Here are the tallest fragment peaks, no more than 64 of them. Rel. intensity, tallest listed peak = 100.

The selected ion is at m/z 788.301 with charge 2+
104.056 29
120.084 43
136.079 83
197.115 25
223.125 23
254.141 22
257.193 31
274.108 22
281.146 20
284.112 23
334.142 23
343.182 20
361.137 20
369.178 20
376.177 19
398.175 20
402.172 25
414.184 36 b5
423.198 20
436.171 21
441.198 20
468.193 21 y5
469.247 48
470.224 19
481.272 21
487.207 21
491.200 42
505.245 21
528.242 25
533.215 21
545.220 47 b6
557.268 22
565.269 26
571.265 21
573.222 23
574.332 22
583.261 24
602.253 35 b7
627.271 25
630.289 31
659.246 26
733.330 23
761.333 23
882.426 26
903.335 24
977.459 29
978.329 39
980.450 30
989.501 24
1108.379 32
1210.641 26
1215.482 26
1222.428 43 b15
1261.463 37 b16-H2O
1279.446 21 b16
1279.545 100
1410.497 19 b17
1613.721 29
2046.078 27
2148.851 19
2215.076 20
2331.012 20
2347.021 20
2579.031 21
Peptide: PGMGAMGGM[+15.9949]GGGMGGGMF
Assignment confidence: 0.65
Next best: PGMGAMGGMGGGM[+15.9949]GGGMF, probability 0.20
The doubt is over which residue is modified.
Species: Homo sapiens | Precursor neutral mass: 1574.587 Da

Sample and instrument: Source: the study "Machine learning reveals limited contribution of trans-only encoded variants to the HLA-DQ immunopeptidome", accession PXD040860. Material from Homo sapiens was analysed. Sample details: run type: fraction series; strain: IHW09093; material: HLA-homozygous B lymphoblastoid cells; medium: RPMI with 15% fetal bovine serum and sodium pyruvate; extract: HLA-DQ-bound peptides (SPVL3 antibody affinity eluate); fraction: RP-HPLC fraction 25. Which protease was used? None; the peptides were measured undigested. Measured on TripleTOF 5600.